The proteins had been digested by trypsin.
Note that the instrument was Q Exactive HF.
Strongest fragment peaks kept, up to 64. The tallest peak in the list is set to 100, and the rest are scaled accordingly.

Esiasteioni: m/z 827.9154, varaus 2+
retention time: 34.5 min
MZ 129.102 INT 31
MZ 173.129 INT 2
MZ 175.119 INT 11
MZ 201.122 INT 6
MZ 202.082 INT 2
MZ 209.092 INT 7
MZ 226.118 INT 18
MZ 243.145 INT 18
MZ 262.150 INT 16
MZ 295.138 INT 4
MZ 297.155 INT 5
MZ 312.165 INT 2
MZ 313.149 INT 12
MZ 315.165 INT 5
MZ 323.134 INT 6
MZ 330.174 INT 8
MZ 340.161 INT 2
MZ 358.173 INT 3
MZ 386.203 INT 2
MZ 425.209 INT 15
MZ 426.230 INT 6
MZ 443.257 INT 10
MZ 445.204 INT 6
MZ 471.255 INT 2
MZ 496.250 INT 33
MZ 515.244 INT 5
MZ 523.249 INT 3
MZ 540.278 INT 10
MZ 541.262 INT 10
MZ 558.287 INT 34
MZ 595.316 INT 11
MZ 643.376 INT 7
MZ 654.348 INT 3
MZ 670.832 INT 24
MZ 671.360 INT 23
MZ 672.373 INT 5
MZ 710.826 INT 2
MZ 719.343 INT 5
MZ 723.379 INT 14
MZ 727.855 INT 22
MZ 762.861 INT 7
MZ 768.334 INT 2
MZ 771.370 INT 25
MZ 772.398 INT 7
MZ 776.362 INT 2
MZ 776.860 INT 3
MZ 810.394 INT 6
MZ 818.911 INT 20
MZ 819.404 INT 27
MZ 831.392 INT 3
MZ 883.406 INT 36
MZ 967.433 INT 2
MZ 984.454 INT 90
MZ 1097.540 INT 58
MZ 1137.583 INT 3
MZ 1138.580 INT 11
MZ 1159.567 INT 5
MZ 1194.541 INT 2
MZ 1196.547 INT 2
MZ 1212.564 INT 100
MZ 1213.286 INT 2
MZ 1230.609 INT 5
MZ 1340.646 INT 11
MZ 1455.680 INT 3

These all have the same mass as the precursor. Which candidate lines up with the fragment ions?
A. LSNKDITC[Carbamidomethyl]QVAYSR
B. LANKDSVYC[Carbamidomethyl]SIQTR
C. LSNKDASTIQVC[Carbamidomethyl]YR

A, peptide LSNKDITC[Carbamidomethyl]QVAYSR.

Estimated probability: 99%
Identified fragments:
* 173.129 = a2
* 175.119 = y1
* 201.122 = b2
* 202.082 = SN internal
* 243.145 = NK internal
* 262.150 = y2
* 297.155 = b3-18
* 312.165 = SNK-18 internal
* 315.165 = b3
* 330.174 = SNK internal
* 358.173 = NKD internal
* 425.209 = y3
* 426.230 = b4-17
* 443.257 = b4
* 445.204 = SNKD internal
* 471.255 = NKDI internal
* 496.250 = y4
* 540.278 = b5-18
* 541.262 = b5-17
* 558.287 = b5
* 595.316 = y5
* 654.348 = b6-17
* 670.832 = y11^2+
* 719.343 = y12-17^2+
* 723.379 = y6
* 727.855 = y12^2+
* 762.861 = y13-17^2+
* 771.370 = y13^2+
* 818.911 = precursor-18^2+
* 819.404 = precursor-17^2+
* 883.406 = y7
* 967.433 = y8-17
* 984.454 = y8
* 1097.540 = y9
* 1159.567 = b10
* 1194.541 = y10-18
* 1212.564 = y10
* 1230.609 = b11
* 1340.646 = y11